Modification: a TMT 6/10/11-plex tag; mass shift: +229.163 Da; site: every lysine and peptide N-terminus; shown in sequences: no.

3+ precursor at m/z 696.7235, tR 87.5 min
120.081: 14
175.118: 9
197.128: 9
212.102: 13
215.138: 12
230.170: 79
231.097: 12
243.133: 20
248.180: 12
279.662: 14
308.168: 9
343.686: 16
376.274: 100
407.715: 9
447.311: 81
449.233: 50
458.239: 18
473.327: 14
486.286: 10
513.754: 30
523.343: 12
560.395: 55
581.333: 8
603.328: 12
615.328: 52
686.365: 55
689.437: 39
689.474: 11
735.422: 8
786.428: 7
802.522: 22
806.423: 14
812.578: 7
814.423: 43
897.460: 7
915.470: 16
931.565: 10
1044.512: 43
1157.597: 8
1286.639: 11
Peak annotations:
215.138  internal EL-28
230.170  cleaved tag
231.097  internal TE
243.133  internal EL
376.274  y1
447.311  y2
486.286  b3
560.395  y3
615.328  b4
686.365  b5
689.437  y4
786.428  a6
802.522  y5
814.423  b6
897.460  b7-18
915.470  b7
931.565  y6
1044.512  b8
1157.597  b9
1286.639  b10
First choice: AANEAQTELELELAK
Probability: 99%
Runners-up: none
Chemical formula: C85[13C]8H156N20[15N]2O31
Calculated monoisotopic mass: 2087.1516 Da
Intensity explained: 70%
Bond coverage: 12 of 14
Stretches of unproven order: A1-N3

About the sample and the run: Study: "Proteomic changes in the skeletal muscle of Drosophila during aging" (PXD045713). The sample is from Drosophila melanogaster. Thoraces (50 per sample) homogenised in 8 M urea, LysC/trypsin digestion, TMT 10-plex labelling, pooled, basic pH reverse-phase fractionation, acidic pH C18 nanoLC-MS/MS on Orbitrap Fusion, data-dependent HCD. Digest: trypsin. Setup: Orbitrap Fusion, HCD.